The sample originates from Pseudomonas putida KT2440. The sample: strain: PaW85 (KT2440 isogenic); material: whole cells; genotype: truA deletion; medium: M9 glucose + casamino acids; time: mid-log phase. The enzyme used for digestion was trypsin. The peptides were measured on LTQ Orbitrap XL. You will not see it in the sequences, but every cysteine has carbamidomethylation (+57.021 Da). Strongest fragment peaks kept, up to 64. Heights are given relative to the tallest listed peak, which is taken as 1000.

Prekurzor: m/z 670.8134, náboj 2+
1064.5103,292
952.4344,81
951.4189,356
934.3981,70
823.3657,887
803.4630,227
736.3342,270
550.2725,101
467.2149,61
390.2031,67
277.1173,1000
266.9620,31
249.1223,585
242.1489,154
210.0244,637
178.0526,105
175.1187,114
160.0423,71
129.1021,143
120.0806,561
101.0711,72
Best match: FELQSGENFNR - 99%
PTMs: none
Molecular formula: C58H85N17O20
Calculated monoisotopic mass: 1339.6157 Da
Backbone bonds with an ion: 6 of 10
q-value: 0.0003
Protein: AotO-related protein (PP_1104, Q88NV0)
Species: Pseudomonas putida
Observed mass: 1339.612 Da
Peak assignments: 175.1187 = y1, 550.2725 = y4, 736.3342 = y6, 823.3657 = y7, 951.4189 = y8, 1064.5103 = y9, 277.1173 = b2, 390.2031 = b3, 934.3981 = y8-NH3, 467.2149 = y8-H2O++, 249.1223 = a2, 242.1489 = int. LQ, 101.0711 = immonium Q, 120.0806 = immonium F